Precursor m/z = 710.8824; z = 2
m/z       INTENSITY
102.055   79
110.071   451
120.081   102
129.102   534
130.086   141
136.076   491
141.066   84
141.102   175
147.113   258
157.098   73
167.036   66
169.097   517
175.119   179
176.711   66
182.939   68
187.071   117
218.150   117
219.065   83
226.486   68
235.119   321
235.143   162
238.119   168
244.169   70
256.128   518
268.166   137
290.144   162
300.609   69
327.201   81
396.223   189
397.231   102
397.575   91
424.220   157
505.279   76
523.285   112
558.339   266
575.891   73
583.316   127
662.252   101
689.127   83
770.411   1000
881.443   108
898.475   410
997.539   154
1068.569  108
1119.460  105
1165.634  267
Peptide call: PASPAVQPDAALQR 0.99
Mass error: +2.3 ppm; Share of listed intensity explained: 54%; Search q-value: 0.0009; Source protein: Receptor-type tyrosine-protein phosphatase-like N (PTPRN, Q16849); Residues: 324-337; Measured neutral mass: 1419.750 Da
Peak annotations:
770.41: y(7)
256.13: b(3)
169.10: b(2)
898.48: y(8)
1165.63: y(11)
558.34: y(5)
396.22: a(5)
175.12: y(1)
141.10: a(2)
238.12: b(3)-H2O
424.22: b(5)
997.54: y(9)
268.17: int. PAV
583.32: y(11)++
187.07: int. DA
523.29: b(6)
881.44: y(8)-NH3
1068.57: y(10)
505.28: b(6)-H2O

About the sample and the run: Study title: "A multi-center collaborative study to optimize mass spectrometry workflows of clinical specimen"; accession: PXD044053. Material from Homo sapiens was analysed. For digestion, trypsin was used. Fragmentation used: HCD.